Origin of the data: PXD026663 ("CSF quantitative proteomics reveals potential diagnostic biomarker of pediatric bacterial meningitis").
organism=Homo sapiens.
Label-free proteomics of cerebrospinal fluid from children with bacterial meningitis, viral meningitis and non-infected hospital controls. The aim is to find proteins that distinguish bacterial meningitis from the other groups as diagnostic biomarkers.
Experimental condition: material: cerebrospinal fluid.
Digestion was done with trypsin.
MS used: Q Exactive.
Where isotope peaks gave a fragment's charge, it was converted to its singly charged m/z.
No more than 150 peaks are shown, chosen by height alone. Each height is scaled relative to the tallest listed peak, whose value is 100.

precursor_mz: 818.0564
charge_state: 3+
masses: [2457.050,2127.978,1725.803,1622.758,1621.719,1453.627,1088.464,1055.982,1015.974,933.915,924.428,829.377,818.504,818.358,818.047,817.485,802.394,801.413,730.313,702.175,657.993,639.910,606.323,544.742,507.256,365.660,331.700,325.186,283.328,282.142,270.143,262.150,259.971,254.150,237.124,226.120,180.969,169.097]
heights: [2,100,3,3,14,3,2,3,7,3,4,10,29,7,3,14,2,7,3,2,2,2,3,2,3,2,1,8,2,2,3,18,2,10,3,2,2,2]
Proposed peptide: [+57.0215]-VPAPPSPQPATYTC[+57.0215]VVSHEDSR
Posterior probability: 35%
Other candidates: none
Measured neutral mass: 2451.147 Da
Labelled peaks: 169.097 PA internal, 226.120 PQ internal, 254.150 b2, 262.150 y2, 270.143 PAT internal, 282.142 PPS internal, 325.186 b3, 365.660 y6^2+, 507.256 PPSPQ internal, 544.742 y9^2+, 606.323 b6, 730.313 y6, 829.377 y7, 1015.974 y18^2+, 1055.982 y19-17^2+, 1088.464 y9, 1453.627 y12, 1621.719 y14, 2127.978 y19